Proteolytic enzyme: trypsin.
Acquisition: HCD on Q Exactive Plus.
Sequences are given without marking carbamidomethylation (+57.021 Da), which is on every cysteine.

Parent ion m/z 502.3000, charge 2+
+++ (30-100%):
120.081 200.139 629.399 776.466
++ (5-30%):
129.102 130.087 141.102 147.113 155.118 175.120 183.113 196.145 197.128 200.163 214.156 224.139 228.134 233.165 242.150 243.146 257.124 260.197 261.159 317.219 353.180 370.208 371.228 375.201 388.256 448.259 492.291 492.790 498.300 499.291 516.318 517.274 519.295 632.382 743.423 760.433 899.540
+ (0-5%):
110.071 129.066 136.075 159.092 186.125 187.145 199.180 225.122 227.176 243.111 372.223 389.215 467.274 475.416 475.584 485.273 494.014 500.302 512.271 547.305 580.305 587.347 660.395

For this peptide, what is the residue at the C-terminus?
K = lysine.

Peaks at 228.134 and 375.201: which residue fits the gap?
Gap 147.067: phenylalanine (F), residue mass 147.068.

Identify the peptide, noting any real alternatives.
NLFIQQIK (0.99)

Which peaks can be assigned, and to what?
147.113 is y1 +K, 260.197 is y2 +I, 388.256 is y3 +Q, 516.318 is y4 +Q, 629.399 is y5 +I, 776.466 is y6 +F, 228.134 is b2 +NL, 375.201 is b3 +F, 129.102 is y1-H2O, 130.087 is y1-NH3, 371.228 is y3-NH3, 498.300 is y4-H2O, 499.291 is y4-NH3, 200.139 is a2, 214.156 is internal IQ-CO, 233.165 is internal LF-CO, 242.150 is internal IQ, 257.124 is internal QQ, 261.159 is internal LF, 370.208 is internal IQQ, 517.274 is internal FIQQ, 120.081 is imm. F

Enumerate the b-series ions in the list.
b2 and b3.

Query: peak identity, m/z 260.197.
The ion observed at m/z 260.197 is y2. It represents the last 2 residues (IK), charge 1+.

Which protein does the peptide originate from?
Cyclic AMP-dependent transcription factor ATF-3 (ATF3, P18847), residues 168 to 175.